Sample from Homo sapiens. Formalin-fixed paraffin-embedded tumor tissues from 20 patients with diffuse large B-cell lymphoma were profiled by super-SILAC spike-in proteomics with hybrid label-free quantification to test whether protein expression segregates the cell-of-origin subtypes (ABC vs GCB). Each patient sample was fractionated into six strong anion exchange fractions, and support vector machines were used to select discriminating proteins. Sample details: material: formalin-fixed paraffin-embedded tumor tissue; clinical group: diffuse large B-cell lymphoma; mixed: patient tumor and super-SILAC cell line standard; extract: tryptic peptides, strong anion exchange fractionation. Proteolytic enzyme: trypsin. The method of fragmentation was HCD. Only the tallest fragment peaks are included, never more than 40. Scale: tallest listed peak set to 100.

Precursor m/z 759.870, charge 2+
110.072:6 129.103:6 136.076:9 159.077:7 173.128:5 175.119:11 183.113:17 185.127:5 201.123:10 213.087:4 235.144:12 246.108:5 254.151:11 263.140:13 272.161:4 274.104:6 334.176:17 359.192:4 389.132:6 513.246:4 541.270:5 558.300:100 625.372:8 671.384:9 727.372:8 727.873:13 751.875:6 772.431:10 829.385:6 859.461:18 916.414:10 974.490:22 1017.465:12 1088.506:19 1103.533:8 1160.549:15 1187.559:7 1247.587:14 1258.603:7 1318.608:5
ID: LSASGEDSTIPQASR, probability 0.90
Formula: C61H103N19O26 | Calculated monoisotopic mass: 1517.7322 Da | Observed mass: 1517.725 Da | Order taken from the database: L1-S2, P11-S14
Annotated peaks:
110.072 6 unassigned
129.103 6 unassigned
136.076 9 unassigned
159.077 7 internal-SA
173.128 5 a2
175.119 11 y1
183.113 17 b2-H2O
185.127 5 unassigned
201.123 10 b2
213.087 4 unassigned
235.144 12 unassigned
246.108 5 internal-SAS
254.151 11 b3-H2O
263.140 13 unassigned
272.161 4 b3
274.104 6 internal-SGE
334.176 17 unassigned
359.192 4 b4
389.132 6 internal-SGED
513.246 4 unassigned
541.270 5 y5-NH3
558.300 100 y5
625.372 8 unassigned
671.384 9 y6
727.372 8 unassigned
727.873 13 unassigned
751.875 6 unassigned
772.431 10 y7
829.385 6 unassigned
859.461 18 y8
916.414 10 unassigned
974.490 22 y9
1017.465 12 unassigned
1088.506 19 unassigned
1103.533 8 y10
1160.549 15 y11
1187.559 7 unassigned
1247.587 14 y12
1258.603 7 unassigned
1318.608 5 unassigned